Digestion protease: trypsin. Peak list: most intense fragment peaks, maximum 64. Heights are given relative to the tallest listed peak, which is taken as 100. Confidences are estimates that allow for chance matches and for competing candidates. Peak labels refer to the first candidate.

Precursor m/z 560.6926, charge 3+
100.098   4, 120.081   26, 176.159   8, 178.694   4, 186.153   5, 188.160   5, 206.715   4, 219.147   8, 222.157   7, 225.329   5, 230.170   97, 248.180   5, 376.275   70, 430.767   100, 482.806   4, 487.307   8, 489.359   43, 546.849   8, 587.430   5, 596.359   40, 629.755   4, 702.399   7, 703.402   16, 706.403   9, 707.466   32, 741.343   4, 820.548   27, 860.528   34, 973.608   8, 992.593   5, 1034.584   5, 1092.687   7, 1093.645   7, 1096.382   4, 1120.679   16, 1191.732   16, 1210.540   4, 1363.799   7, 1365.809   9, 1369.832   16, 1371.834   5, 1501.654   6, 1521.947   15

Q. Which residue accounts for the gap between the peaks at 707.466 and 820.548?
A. A residue mass of 113.084, that of leucine or isoleucine (L/I), matches the observed gap of 113.082.

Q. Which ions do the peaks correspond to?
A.
- 430.77: b4++
- 230.17: intact tag
- 376.28: y1
- 489.36: y2
- 596.36: b7++
- 860.53: b4
- 707.47: y4
- 820.55: y5
- 120.08: Imm-F
- 1120.68: b6
- 487.31: b5++
- 973.61: b5
- 1092.69: a6
- 1093.65: y8
- 992.59: y7
- 587.43: b1

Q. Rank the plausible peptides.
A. [TMT6plex]-K[TMT6plex]TGDLFAIK[TMT6plex]
Est. probability: 99%

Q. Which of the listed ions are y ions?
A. y1, y2, y4, y5, y7 and y8.

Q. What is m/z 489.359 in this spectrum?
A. Ion: y2. m/z: 489.359. Corresponds to the last 2 residues (IK), charge 1+.

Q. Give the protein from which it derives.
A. Serine/threonine-protein kinase TBK1 (TBK1, Q9UHD2), residues 30 to 38.